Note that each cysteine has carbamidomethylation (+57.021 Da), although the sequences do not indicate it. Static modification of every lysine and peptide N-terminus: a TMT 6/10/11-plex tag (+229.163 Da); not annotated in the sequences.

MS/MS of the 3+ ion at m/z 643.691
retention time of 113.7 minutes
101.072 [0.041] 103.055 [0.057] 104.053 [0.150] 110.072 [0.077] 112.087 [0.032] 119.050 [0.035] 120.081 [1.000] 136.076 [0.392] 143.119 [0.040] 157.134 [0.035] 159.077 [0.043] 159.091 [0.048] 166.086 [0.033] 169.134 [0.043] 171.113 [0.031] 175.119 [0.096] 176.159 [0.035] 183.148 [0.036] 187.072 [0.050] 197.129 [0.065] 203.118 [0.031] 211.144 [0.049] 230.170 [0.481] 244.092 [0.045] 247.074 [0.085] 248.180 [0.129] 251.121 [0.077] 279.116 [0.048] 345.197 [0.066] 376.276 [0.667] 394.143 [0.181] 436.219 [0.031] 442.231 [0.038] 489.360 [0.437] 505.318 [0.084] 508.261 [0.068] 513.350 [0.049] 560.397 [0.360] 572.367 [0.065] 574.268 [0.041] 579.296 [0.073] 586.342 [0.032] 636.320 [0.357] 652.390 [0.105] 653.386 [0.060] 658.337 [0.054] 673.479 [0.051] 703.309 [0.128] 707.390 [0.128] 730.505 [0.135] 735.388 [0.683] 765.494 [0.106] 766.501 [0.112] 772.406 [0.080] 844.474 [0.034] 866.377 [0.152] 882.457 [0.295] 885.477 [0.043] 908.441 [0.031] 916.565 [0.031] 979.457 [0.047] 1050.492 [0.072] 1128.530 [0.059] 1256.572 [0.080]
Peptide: DYAGVFMDAGLALK
Assignment confidence: 99%
Modifications: only the fixed ones
Bonds covered: 13 of 13
From protein: Complement C3 (C3, A0A8C0NYP3)
Residues: 682-695
Neutral mass: 1928.051 Da
Explained peaks:
- y1 +K, 376.276
- y2 +L, 489.360
- y3 +A, 560.397
- y4 +L, 673.479
- y5 +G, 730.505
- y7 +DA, 916.565
- b1 +D, 345.197
- b2 +Y, 508.261
- b3 +A, 579.296
- b4 +G, 636.320
- b5 +V, 735.388
- b6 +F, 882.457
- b8 +MD, 1128.530
- b10 +AG, 1256.572
- a5, 707.390
- internal GL-CO, 143.119
- internal DA-CO, 159.077
- internal GL, 171.113
- internal DA, 187.072
- internal DAG, 244.092
- internal MD, 247.074
- internal FM-CO, 251.121
- internal FM, 279.116
- internal FMD, 394.143
- Imm-M, 104.053
- Imm-F, 120.081
- Imm-Y, 136.076
- whole tag, 230.170
Probably mixed in: NDDEYLALIFEK (3+), giving y2 505.318, b3 574.268, y3 652.390, b4 703.309, b5 866.377, b6 979.457, b7 1050.492

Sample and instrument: The sample was taken from Canis lupus familiaris. Recorded for this sample: material: blood plasma. The digesting enzyme was trypsin. MS used: Q Exactive Plus.